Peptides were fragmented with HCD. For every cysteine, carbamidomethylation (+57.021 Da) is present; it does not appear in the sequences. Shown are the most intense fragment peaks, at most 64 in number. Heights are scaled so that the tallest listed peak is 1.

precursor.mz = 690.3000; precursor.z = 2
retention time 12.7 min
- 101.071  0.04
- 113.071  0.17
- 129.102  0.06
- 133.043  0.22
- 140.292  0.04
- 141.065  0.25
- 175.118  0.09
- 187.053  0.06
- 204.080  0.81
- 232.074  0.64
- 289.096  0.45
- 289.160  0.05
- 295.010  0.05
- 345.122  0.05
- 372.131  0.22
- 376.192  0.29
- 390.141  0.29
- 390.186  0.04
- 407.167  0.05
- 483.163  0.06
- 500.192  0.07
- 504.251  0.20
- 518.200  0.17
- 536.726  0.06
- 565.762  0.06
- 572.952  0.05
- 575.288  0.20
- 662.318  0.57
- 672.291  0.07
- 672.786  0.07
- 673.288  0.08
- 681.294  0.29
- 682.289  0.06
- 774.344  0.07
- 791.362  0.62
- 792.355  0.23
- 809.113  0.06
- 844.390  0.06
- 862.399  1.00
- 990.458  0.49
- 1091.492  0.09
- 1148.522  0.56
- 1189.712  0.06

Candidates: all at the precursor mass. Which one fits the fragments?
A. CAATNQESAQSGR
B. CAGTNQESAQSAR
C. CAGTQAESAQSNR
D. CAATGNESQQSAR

CAGTQAESAQSNR, listed as C. Ion types: b and y; matched: 5 for A, 7 for B, 14 for C and 3 for D.

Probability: 99%
Fragment ions:
m/z 101.071: immonium Q
m/z 133.043: a1
m/z 175.118: y1
m/z 204.080: a2
m/z 232.074: b2
m/z 289.096: b3
m/z 289.160: y2
m/z 372.131: b4-H2O
m/z 376.192: y3
m/z 390.141: b4
m/z 500.192: b5-H2O
m/z 504.251: y4
m/z 518.200: b5
m/z 565.762: y11-H2O^2
m/z 575.288: y5
m/z 662.318: y6
m/z 681.294: precursor-H2O^2
m/z 791.362: y7
m/z 844.390: y8-H2O
m/z 862.399: y8
m/z 990.458: y9
m/z 1148.522: y11